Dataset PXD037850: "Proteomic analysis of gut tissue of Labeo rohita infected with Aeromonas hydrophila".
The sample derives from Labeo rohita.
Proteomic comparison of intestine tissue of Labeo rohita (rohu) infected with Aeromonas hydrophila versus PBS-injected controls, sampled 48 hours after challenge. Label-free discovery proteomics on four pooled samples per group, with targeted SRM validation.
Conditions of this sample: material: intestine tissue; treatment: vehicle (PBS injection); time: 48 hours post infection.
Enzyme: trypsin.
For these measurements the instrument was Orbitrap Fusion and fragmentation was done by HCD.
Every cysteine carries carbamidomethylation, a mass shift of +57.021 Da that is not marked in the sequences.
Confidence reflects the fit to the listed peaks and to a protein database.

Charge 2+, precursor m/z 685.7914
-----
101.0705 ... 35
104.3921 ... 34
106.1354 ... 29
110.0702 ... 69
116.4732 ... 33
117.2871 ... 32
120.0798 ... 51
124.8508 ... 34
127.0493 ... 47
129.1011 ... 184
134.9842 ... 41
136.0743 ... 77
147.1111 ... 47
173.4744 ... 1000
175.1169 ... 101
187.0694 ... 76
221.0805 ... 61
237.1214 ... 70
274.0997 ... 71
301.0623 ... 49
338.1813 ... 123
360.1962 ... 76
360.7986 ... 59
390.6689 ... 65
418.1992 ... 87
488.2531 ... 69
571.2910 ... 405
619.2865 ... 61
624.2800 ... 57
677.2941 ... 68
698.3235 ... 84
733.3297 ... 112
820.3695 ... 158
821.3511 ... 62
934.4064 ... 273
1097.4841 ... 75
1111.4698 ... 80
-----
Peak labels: 101.0705 imm(Q), 136.0743 imm(Y), 175.1169 y1, 274.0997 b3, 360.1962 y3, 488.2531 y4, 619.2865 y5, 733.3297 y6, 820.3695 y7, 934.4064 y8, 1097.4841 y9
What it could be:
1. GDTYNSNMQANR: near certain, 99%
Mods: none
Elemental formula: C53H83N19O22S
Calculated mass: 1369.5681 Da
Share of listed intensity explained: 27%
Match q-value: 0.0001
Neutral mass: 1369.568 Da
Residues the ladder does not order: G1-T3, A10-N11